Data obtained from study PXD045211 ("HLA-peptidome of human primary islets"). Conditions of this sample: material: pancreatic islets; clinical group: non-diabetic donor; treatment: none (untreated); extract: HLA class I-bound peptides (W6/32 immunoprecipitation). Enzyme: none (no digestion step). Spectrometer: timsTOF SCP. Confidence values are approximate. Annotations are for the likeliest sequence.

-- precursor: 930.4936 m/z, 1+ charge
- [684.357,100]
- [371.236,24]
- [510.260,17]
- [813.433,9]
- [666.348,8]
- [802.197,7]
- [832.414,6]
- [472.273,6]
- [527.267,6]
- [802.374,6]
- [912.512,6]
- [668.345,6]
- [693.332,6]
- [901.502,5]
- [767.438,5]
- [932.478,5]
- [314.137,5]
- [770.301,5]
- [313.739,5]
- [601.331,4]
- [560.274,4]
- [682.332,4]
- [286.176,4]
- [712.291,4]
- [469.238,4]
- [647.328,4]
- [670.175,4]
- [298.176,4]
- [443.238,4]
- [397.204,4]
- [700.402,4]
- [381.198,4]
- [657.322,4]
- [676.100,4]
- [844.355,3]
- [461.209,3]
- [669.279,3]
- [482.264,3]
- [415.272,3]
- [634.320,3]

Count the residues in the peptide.
The peptide is 9 residues long.

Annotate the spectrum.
[(371.236, "y4+"), (472.273, "y5+ +T"), (684.357, "y7+ +PD"), (560.274, "b5+"), (657.322, "b6+ +P"), (813.433, "b8+ +VG"), (666.348, "y7-H2O+"), (912.512, "prec-H2O+"), (298.176, "TPV internal"), (314.137, "PDT internal"), (510.260, "PDTPV internal")]

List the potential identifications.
{"FVPDTPVGV": "98%"}

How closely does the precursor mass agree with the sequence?
+0.5 ppm, based on a calculated m/z of 930.4931.

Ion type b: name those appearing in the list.
b5, b6 and b8.

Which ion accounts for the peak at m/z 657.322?
The peak at m/z 657.322 comes from b6+, that is, the first 6 residues (FVPDTP), charge 1+.

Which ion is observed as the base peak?
m/z 684.357: y7+, the last 7 residues (PDTPVGV), charge 1+.